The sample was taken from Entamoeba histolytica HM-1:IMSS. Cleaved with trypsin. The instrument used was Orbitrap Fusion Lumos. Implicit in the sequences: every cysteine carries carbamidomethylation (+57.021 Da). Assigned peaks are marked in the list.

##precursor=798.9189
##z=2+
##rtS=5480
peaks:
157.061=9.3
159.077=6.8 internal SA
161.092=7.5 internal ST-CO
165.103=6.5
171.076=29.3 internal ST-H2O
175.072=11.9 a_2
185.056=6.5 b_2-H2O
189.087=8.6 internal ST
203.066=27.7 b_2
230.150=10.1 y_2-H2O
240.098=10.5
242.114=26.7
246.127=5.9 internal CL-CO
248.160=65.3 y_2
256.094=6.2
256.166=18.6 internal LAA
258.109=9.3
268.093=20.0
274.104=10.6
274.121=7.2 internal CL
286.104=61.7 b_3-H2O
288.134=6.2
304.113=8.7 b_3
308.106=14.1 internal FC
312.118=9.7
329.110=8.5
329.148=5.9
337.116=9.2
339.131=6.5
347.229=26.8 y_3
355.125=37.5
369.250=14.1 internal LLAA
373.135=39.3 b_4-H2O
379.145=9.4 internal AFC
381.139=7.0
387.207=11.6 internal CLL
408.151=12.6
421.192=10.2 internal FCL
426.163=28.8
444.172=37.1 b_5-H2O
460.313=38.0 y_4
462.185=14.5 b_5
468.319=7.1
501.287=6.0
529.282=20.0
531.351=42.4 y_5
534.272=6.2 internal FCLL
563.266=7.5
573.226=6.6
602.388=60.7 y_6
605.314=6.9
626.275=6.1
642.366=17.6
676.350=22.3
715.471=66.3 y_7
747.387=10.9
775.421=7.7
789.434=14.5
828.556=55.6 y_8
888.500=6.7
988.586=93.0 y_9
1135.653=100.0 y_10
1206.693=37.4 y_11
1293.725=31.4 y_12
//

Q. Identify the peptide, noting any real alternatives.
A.
1. DSTSAFCLLAALVTK	99%